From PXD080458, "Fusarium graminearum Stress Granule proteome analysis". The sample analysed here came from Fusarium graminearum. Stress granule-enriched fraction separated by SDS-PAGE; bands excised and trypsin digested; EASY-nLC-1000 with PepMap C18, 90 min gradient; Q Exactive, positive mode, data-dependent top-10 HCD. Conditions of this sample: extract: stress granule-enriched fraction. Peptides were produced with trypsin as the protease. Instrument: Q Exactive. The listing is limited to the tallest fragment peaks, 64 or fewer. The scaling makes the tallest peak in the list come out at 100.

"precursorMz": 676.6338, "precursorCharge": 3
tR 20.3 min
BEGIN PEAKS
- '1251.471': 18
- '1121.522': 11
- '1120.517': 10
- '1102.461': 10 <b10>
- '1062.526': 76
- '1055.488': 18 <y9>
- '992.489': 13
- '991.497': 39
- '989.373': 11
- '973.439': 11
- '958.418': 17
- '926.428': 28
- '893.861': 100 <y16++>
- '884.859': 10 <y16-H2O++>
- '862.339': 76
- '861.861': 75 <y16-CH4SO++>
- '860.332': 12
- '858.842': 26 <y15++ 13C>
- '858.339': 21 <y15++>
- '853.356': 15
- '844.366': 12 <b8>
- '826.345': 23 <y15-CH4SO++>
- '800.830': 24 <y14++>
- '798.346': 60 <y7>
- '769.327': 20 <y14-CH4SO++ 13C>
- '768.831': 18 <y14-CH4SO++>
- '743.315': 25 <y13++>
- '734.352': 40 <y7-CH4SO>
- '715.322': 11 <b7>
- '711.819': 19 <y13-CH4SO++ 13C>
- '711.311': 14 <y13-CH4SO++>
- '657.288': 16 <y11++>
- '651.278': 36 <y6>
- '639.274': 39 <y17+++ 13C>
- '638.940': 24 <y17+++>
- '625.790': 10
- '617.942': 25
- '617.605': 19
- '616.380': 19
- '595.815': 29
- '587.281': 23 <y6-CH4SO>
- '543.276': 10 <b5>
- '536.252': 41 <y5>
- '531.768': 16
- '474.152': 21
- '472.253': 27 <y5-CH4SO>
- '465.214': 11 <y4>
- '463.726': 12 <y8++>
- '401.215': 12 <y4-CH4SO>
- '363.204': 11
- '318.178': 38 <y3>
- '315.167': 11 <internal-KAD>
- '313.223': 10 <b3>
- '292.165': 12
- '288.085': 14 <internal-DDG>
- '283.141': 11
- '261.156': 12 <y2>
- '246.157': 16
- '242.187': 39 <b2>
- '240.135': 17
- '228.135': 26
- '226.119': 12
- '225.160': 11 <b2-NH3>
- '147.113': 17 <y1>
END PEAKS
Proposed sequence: LKADDGDEEEKFDAM[Oxidation]GNK
Reliability: secure
Lower-ranked matches: nothing close
Mods: oxidation on M15
Theoretical neutral mass: 2026.8790 Da
Source protein: Elongation factor 3 (FUG_LOCUS416569, A0A2H3GMK4)
Organism: Gibberella zeae
Measured neutral mass: 2026.880 Da